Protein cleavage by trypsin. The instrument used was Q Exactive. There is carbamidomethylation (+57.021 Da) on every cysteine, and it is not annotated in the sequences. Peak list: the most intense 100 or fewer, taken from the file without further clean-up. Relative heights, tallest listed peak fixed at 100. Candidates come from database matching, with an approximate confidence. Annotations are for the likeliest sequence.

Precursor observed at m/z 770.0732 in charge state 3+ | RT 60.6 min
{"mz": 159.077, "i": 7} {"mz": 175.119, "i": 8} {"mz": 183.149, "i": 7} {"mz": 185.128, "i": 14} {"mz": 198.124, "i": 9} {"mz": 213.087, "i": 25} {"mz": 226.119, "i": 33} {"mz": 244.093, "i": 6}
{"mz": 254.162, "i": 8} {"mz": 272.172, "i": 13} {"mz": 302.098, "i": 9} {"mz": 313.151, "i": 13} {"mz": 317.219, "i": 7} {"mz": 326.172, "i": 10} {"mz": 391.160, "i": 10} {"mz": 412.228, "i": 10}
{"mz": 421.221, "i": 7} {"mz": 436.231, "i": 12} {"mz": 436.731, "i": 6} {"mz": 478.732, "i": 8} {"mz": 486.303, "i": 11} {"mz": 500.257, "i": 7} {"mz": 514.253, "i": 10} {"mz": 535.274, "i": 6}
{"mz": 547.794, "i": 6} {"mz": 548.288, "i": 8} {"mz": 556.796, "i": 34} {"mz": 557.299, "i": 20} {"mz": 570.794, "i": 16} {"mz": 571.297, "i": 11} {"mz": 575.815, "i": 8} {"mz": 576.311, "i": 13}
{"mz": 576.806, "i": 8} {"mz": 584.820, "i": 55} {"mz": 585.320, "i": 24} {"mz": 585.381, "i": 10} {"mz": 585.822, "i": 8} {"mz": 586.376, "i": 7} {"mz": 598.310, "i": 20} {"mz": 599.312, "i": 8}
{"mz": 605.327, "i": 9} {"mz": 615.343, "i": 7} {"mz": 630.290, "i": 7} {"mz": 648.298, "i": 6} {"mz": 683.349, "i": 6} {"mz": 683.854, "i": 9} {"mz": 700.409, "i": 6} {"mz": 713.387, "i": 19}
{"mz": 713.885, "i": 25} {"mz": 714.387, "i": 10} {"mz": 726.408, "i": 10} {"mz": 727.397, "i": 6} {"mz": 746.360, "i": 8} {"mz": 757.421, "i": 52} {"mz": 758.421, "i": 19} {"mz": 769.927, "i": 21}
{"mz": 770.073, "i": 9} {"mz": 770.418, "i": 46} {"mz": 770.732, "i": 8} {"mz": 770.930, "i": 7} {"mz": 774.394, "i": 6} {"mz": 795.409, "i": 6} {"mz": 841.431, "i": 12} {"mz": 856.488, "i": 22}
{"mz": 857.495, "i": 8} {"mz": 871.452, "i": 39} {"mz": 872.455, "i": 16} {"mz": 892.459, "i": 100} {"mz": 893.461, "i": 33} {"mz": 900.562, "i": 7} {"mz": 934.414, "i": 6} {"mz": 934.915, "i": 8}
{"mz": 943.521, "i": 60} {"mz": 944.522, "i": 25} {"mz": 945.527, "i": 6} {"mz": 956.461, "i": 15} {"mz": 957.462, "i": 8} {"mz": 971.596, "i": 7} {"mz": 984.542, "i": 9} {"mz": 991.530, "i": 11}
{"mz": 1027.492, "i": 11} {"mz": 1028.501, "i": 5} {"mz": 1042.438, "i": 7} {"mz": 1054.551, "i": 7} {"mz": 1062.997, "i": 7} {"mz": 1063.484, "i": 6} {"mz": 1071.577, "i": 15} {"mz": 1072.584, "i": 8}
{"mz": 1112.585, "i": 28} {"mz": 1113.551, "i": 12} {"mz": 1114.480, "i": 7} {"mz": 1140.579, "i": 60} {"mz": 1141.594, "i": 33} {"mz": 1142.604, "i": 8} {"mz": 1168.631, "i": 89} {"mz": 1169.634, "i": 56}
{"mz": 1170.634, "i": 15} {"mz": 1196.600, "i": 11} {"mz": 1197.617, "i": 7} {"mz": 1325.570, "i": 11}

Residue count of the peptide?
The peptide has 21 residues.

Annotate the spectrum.
175.119  y1
272.172  y2
486.303  y4
757.421  y7
856.488  y8
943.521  y9
1071.577  y10
1168.631  y11
584.820  y11 2+
254.162  b2
412.228  b4
598.310  b5
726.408  b6
841.431  b7
421.221  b7 2+
956.461  b8
478.732  b8 2+
1027.492  b9
514.253  b9 2+
1140.579  b10
570.794  b10 2+
683.349  b12 2+
1054.551  y10-NH3
575.815  y11-H2O 2+
576.311  y11-NH3 2+
1112.585  a10
770.073  p 3+
159.077  int SA
185.128  int AL
198.124  int PQ-CO
226.119  int PQ
302.098  int DDA
313.151  int PQS
571.297  b10 2+ M+1
585.320  y11 2+ M+1
585.822  y11 2+ M+2
599.312  b5 M+1
683.854  b12 2+ M+1
758.421  y7 M+1
857.495  y8 M+1
944.522  y9 M+1
945.527  y9 M+2
957.462  b8 M+1
1028.501  b9 M+1
1072.584  y10 M+1
1169.634  y11 M+1
1170.634  y11 M+2

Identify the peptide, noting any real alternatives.
RPSAWKDDALPQSVGDVTLPR (confident)

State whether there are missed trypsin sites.
Yes; the enzyme missed 1, after K6.

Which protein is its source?
Vegetative protein (MXAN_7355, Q1CVW0), residues 139 to 159.